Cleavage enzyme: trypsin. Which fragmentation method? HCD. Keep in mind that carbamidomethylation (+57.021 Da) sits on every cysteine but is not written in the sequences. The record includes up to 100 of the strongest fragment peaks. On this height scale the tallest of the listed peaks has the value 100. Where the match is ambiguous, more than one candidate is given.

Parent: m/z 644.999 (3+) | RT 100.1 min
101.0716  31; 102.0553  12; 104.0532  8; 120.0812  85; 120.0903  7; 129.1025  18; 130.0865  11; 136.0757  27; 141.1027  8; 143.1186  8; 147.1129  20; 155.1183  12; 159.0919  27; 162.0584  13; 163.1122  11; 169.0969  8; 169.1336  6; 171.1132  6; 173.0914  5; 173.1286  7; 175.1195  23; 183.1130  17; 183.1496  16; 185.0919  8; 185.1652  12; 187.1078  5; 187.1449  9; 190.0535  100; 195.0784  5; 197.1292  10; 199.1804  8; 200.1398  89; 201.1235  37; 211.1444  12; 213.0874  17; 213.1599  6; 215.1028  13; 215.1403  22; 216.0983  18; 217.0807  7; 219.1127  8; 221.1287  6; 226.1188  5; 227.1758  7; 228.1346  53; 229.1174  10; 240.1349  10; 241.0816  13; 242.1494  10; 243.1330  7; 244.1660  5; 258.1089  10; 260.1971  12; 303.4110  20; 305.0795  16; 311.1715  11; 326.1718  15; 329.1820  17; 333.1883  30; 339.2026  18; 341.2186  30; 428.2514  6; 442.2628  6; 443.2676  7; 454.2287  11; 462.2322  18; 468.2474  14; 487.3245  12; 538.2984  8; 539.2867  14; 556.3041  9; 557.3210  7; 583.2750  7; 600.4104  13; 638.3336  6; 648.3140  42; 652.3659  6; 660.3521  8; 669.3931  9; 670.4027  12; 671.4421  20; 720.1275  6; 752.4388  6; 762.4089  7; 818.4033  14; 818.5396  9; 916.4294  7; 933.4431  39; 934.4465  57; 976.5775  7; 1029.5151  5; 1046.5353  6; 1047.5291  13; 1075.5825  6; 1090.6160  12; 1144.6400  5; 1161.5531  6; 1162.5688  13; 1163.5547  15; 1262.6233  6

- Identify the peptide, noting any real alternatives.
  (ac)-M(ox)DPLQEANGTFALNLLK
Est. probability: 99%

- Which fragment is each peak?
  immonium Q: 101.0716
immonium E: 102.0553
immonium M: 104.0532
immonium F: 120.0812
y1-H2O: 129.1025
y1-NH3: 130.0865
y1: 147.1129
a1: 162.0584
y3++: 187.1449
b1: 190.0535
b2-CH4SO: 241.0816
y4++: 244.1660
y2: 260.1971
b2: 305.0795
int(DPL): 326.1718
int(PLQ): 339.2026
int(DPLQ): 454.2287
int(PLQE): 468.2474
y4: 487.3245
int(PLQEA): 539.2867
y5: 600.4104
y6: 671.4421
y9: 976.5775
y10: 1090.6160
y11-NH3: 1144.6400
Further peaks fit a co-eluting peptide: NILSQIVDIDGIWEGTR/3 at m/z 643.68, with y1 175.1195, b2 228.1346, y3 333.1883, b3 341.2186, b4 428.2514, y4 462.2322, y5 648.3140, b6 669.3931, y8 933.4431, y10 1161.5531